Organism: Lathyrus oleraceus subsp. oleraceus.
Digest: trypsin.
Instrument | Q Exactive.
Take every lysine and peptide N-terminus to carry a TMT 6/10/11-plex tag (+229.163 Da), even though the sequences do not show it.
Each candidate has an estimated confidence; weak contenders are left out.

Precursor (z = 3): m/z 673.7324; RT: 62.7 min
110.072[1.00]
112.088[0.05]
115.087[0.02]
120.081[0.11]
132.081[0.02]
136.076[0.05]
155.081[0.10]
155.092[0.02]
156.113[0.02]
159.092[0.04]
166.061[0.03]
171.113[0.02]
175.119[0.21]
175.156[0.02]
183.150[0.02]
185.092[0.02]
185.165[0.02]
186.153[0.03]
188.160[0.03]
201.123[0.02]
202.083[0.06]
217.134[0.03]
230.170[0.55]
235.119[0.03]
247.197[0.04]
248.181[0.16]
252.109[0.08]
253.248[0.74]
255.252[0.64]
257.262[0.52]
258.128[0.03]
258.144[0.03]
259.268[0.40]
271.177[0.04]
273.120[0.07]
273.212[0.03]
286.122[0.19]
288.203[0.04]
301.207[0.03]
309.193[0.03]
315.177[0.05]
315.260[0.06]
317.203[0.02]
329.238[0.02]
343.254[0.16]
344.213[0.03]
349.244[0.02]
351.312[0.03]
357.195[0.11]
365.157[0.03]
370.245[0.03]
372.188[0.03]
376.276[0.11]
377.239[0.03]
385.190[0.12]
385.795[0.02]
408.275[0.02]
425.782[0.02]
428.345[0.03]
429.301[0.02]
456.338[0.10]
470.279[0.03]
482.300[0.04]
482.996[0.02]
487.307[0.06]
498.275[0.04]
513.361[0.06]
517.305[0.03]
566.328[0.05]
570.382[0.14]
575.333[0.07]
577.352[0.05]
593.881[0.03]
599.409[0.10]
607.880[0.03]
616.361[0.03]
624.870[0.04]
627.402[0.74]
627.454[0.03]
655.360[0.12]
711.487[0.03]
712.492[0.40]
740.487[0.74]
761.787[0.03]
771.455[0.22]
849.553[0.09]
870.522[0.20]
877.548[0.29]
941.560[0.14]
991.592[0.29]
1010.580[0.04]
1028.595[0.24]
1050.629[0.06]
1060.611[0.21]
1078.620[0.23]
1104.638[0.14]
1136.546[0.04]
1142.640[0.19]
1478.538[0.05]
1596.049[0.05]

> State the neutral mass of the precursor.
Applying (m/z − 1.00728) × 3 yields 2018.175 Da.

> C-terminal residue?
Arginine (R)

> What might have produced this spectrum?
LLGGGLHNSAVVPGMVLR
Reliability: 99%

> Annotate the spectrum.
175.119 -> y(1); 288.203 -> y(2); 575.333 -> y(5); 771.455 -> y(7); 870.522 -> y(8); 941.560 -> y(9); 1028.595 -> y(10); 1142.640 -> y(11); 343.254 -> b(1); 456.338 -> b(2); 513.361 -> b(3); 570.382 -> b(4); 627.402 -> b(5); 740.487 -> b(6); 877.548 -> b(7); 991.592 -> b(8); 1078.620 -> b(9); 624.870 -> b(11)^2; 271.177 -> y(2)-NH3; 370.245 -> y(3)-NH3; 655.360 -> y(6)-NH3; 1010.580 -> y(10)-H2O; 1060.611 -> b(9)-H2O; 566.328 -> b(10)-H2O^2; 315.260 -> a(1); 428.345 -> a(2); 599.409 -> a(5); 712.492 -> a(6); 849.553 -> a(7); 1050.629 -> a(9); 155.081 -> PG internal; 171.113 -> LG internal; 202.083 -> NS internal; 252.109 -> HN internal; 258.144 -> SAV internal; 273.120 -> NSA internal; 286.122 -> PGM internal; 372.188 -> NSAV internal; 385.190 -> VPGM internal; 498.275 -> PGMVL internal; 110.072 -> immonium H; 112.088 -> immonium R-NH3; 230.170 -> cleaved tag